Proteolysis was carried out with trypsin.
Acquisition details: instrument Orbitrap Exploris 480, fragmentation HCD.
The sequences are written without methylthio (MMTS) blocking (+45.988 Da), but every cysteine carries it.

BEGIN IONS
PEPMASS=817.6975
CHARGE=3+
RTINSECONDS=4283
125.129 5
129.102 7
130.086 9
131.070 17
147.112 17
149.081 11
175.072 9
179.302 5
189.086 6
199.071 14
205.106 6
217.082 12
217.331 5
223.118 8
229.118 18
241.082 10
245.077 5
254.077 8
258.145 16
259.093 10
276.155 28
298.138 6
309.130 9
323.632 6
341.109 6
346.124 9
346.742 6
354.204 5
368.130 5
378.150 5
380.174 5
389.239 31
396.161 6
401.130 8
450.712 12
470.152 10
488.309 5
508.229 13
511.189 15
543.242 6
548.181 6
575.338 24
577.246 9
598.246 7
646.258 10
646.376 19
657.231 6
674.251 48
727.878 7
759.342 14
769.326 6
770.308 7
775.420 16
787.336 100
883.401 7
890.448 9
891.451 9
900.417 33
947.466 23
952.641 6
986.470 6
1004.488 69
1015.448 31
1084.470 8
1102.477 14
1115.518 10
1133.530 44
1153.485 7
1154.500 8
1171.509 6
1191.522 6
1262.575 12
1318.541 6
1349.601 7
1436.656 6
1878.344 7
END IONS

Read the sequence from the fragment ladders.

Precursor m/z 817.6975, charge 3+, neutral mass 2450.071 Da.

From the C-terminus, the y series, with water plus one proton (19.018) as its origin:
y1 147.112: +128.094 = K
y2 276.155: +129.043 = E
y3 389.239: +113.084 = L/I
y4 488.309: +99.070 = V
y5 575.338: +87.029 = S
y6 646.376: +71.038 = A
y7 775.420: +129.044 = E
y8 890.448: +115.028 = D
y9 947.466: +57.018 = G
y10 1004.488: +57.022 = G
y11 1133.530: +129.042 = E
y12 1262.575: +129.045 = E
y13 1349.601: +87.026 = S
Delta (MH+ - last y): 1101.48 = a gap, left open

b ladder, read from the N-terminal end, beginning with a proton (1.007):
b ion 309.130: +308.123 = a gap, left open
b ion 396.161: +87.031 = S
b ion 511.189: +115.028 = D
b ion 674.251: +163.062 = Y
b ion 787.336: +113.085 = L/I
b ion 900.417: +113.081 = L/I
b ion 1015.448: +115.031 = D
b ion 1102.477: +87.029 = S
b ion 1318.541: +216.064 = perhaps D + T, or E + S (order unknown)

Putting the steps together: <gap 308.123>SDYLLDSSEEGGDEASVLEK. This is not a full sequence. Mass does not tell L from I, so L stands for either.

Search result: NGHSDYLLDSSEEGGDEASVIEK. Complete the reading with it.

308.123: NGH, 308.123 by calculation
The whole peptide comes to 2450.072 Da, against 2450.071 measured.

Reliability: confident, 99%
Peak labels: 129.102 y1-18 | 130.086 y1-17 | 147.112 y1 | 175.072 internal SS | 189.086 internal SE-28 | 199.071 internal SE-18 | 217.082 internal SE | 229.118 internal LD | 241.082 internal EE-18 | 245.077 internal DE | 258.145 y2-18 | 259.093 internal EE | 276.155 y2 | 309.130 b3 | 346.124 internal SEE | 378.150 b4-18 | 389.239 y3 | 396.161 b4 | 450.712 b8(2+) | 488.309 y4 | 508.229 b9(2+) | 511.189 b5 | 575.338 y5 | 646.258 a6 | 646.376 y6 | 657.231 b6-17 | 674.251 b6 | 759.342 a7 | 769.326 b7-18 | 770.308 b7-17 | 775.420 y7 | 787.336 b7 | 883.401 b8-17 | 890.448 y8 | 891.451 y8 13C | 900.417 b8 | 947.466 y9 | 986.470 y10-18 | 1004.488 y10 | 1015.448 b9 | 1084.470 b10-18 | 1102.477 b10 | 1115.518 y11-18 | 1133.530 y11 | 1171.509 b11-18 | 1262.575 y12 | 1318.541 b12 | 1349.601 y13